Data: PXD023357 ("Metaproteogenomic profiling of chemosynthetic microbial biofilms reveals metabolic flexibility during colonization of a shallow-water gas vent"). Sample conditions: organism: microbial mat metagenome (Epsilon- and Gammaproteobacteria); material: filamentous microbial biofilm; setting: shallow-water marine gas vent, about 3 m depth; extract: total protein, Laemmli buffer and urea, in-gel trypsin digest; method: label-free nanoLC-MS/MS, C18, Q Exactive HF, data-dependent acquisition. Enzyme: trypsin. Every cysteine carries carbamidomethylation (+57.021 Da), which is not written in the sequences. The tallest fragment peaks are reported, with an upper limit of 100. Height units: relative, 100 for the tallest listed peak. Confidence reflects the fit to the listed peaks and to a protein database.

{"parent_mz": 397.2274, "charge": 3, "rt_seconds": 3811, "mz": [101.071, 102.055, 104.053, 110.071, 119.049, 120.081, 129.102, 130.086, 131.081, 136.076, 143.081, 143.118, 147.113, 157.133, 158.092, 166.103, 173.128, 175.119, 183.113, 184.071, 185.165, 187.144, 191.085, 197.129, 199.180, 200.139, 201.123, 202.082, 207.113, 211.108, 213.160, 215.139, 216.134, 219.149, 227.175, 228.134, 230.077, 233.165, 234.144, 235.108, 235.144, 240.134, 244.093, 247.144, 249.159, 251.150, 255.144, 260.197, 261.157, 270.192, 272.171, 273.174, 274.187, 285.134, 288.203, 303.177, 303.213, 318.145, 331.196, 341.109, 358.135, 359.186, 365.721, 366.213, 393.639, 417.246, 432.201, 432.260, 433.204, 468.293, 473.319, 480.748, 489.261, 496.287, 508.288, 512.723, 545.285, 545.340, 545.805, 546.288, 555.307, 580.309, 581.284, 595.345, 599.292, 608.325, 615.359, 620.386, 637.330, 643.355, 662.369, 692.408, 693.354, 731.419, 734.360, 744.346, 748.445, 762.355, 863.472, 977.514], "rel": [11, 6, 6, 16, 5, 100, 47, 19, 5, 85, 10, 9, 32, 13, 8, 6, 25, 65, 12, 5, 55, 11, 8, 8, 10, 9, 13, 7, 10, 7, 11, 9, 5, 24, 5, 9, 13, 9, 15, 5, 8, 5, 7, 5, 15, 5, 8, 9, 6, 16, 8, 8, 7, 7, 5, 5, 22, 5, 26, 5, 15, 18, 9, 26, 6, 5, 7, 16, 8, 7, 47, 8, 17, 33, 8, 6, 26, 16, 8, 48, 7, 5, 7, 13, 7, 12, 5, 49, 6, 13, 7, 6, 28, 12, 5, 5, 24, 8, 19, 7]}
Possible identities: unknown
Observed mass: 1188.660 Da